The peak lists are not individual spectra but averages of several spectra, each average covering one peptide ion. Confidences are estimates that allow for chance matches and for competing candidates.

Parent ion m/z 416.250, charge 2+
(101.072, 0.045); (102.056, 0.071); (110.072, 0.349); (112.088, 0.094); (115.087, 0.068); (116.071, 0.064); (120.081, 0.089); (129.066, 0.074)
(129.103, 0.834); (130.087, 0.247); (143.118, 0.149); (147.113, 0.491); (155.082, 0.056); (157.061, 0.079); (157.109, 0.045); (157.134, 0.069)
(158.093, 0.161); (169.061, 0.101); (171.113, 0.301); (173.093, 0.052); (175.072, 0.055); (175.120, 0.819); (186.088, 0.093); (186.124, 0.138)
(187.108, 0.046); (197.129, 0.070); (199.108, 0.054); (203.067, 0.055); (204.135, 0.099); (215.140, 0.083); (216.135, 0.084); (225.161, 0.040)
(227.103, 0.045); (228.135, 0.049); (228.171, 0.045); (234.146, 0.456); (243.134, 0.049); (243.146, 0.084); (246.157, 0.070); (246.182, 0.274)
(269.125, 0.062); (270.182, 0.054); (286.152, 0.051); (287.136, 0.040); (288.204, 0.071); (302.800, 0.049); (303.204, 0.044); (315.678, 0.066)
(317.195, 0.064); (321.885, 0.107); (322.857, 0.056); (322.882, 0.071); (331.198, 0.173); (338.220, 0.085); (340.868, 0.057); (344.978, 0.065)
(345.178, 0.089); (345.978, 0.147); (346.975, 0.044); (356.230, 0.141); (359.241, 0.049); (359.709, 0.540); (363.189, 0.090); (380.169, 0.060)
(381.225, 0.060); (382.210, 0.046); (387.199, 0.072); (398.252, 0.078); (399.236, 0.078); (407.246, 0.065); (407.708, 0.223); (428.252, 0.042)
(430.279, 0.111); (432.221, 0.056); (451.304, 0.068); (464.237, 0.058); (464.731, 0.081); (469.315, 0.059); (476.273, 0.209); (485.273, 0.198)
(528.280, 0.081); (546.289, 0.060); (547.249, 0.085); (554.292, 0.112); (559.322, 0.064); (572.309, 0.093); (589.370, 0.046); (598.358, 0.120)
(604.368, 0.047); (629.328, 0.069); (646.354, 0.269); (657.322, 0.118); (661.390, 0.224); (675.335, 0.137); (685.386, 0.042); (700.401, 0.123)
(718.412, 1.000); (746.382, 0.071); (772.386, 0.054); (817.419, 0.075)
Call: LGGKLESK
Assignment confidence: confident
Chemical formula: C36H66N10O12; Calculated mass: 830.4862 Da; Intensity explained: 46%; Backbone bonds with an ion: 7 of 7; Order not fixed by the main ion series: none
Assigned peaks: 102.06 (imm. E) | 129.10 (y1-H2O) | 130.09 (y1-NH3) | 143.12 (a2) | 147.11 (y1) | 171.11 (b2) | 216.14 (y2-H2O) | 228.14 (b3) | 234.15 (y2) | 243.15 (internal GGK) | 331.20 (y6++) | 338.22 (b4-H2O) | 345.18 (y3-H2O) | 356.23 (b4) | 359.71 (y7++) | 363.19 (y3) | 407.25 (parent-H2O++) | 428.25 (internal GKLE) | 451.30 (b5-H2O) | 469.32 (b5) | 476.27 (y4) | 598.36 (b6) | 604.37 (y5) | 661.39 (y6) | 685.39 (b7) | 700.40 (y7-H2O) | 718.41 (y7)

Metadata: Biological source: Escherichia coli. The fragmentation method was HCD.